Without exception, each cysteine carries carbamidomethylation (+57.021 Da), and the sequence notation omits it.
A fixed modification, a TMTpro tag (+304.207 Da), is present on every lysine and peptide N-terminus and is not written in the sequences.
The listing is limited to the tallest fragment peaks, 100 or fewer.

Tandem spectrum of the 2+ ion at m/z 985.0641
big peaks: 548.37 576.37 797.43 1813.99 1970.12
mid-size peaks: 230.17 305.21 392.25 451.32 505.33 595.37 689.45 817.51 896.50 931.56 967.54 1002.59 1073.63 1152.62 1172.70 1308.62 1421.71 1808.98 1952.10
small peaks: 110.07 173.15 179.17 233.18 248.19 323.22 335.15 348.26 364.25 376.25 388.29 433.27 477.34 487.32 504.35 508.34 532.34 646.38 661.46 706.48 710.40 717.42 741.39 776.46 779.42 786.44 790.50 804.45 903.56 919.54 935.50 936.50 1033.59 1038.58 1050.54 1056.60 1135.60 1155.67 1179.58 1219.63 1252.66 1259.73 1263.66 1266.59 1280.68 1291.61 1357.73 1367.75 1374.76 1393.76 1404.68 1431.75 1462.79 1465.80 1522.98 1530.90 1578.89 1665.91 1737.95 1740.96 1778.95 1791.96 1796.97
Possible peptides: {"SLAIQNAAVSDSGK": "near certain, 99%"}
Modified residues: only the fixed ones | Precursor error: -0.0 ppm | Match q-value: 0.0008 | Protein match: Titin (TTN, A0A9F5I8Y1) | Location: 32316-32329 | Organism: Python bivittatus | Order taken from the database: none
Peak labels: 305.21 is intact tag, 364.25 is a1, 392.25 is b1, 451.32 is y1, 477.34 is a2, 487.32 is b2-H2O, 505.33 is b2, 508.34 is y2, 548.37 is a3, 576.37 is b3, 595.37 is y3, 661.46 is a4, 689.45 is b4, 710.40 is y4, 779.42 is y5-H2O, 797.43 is y5, 817.51 is b5, 896.50 is y6, 903.56 is a6, 931.56 is b6, 967.54 is y7, 1002.59 is b7, 1038.58 is y8, 1056.60 is b8-NH3, 1073.63 is b8, 1135.60 is y9-NH3, 1152.62 is y9, 1155.67 is b9-NH3, 1172.70 is b9, 1259.73 is b10, 1263.66 is y10-NH3, 1280.68 is y10, 1357.73 is b11-NH3, 1374.76 is b11, 1393.76 is y11

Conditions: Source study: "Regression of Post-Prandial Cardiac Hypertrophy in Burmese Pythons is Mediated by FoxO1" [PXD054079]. The sample was taken from Python bivittatus. Experimental condition: material: heart ventricle tissue; mixed: pooled feeding timepoints (TMT multiplex). Enzyme used for proteolysis: trypsin. Instrument for these spectra: Q Exactive HF-X. The peak lists were processed by MaxQuant, which moves fragments of known charge to their 1+ m/z.